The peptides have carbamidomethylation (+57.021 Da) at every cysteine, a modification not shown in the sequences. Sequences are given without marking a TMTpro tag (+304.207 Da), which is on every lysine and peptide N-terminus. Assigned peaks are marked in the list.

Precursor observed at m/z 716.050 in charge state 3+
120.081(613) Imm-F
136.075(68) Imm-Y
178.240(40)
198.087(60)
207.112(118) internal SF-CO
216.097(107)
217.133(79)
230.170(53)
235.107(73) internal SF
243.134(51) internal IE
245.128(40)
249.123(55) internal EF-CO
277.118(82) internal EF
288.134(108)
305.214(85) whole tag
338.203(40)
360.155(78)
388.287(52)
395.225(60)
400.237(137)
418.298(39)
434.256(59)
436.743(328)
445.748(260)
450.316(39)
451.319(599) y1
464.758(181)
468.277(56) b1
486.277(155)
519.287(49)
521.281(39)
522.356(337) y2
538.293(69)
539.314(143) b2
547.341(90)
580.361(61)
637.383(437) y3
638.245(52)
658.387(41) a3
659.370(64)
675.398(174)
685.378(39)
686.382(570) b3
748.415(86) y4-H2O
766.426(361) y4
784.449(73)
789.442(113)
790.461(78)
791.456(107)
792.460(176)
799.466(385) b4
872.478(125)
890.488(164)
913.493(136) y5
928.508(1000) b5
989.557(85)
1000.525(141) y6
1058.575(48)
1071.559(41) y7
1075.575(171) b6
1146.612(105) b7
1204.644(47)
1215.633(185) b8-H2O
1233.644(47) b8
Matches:
#1 YAFIEFASFEDAK | 0.99
Elemental formula: C90[13C]14H150N16[15N]4O28; Bonds covered: 12 of 12; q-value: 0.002; Protein match: Nucleolin (NCL, P19338); Measured neutral mass: 2145.128 Da; Cleavage: one end was not made by the enzyme; Order taken from the database: none

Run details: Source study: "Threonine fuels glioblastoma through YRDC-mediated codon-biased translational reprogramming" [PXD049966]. Material from Homo sapiens was analysed. The protease here was trypsin. Mass spectrometer: Orbitrap Fusion Lumos. Fragmentation method: HCD.